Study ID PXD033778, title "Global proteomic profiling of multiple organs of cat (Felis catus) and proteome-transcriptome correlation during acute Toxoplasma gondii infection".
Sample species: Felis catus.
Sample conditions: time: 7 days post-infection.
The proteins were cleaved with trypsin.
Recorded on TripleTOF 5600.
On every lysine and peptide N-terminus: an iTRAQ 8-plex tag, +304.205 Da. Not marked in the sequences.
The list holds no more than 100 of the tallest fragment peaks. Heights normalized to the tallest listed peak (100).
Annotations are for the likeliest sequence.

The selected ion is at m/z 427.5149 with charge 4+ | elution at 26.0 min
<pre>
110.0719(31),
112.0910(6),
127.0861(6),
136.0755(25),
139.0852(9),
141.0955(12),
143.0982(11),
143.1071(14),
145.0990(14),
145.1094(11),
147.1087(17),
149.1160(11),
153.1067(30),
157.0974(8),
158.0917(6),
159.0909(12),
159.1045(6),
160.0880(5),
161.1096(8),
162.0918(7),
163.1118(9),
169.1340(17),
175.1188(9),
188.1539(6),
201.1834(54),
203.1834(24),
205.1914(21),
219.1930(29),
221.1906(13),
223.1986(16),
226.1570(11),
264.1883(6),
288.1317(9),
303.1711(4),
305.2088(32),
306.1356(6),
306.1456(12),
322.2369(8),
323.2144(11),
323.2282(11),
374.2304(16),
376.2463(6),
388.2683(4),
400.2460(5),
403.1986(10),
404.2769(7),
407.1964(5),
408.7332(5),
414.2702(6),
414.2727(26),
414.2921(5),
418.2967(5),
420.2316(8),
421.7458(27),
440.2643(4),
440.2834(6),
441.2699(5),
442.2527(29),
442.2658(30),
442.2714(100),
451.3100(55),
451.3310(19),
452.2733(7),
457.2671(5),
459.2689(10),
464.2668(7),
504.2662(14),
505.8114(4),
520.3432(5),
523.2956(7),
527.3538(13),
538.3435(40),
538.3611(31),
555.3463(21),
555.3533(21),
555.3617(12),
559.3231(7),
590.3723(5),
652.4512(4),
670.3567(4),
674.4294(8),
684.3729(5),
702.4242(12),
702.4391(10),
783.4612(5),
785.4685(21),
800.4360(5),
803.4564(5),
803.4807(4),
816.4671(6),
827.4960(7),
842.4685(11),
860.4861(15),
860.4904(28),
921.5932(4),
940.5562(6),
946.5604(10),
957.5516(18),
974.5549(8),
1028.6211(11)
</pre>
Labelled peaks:
110.0719 imm H
288.1317 int. FTG-H2O
306.1456 int. FTG
403.1986 int. FTGP
414.2727 a1
421.7458 b5-H2O²⁺
442.2714 b1
451.3100 y1
520.3432 y2-H2O
527.3538 a2
538.3435 y2
555.3533 b2
674.4294 a3
702.4242 b3
785.4685 b4-H2O
803.4807 b4
842.4685 b5-H2O
860.4904 b5
957.5516 b6
Leading candidate: HLFTGPVLSK (99%)
Chemical formula: C66[13C]14H131N19[15N]2O19
Calculated monoisotopic mass: 1706.0340 Da
Mass error: -2.1 ppm
Share of listed intensity explained: 33%
Cleavages seen: 8 of 9
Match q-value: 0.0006
Taxon: Felis catus
Measured neutral mass: 1706.030 Da
Residues whose order the peaks leave open: V7-L8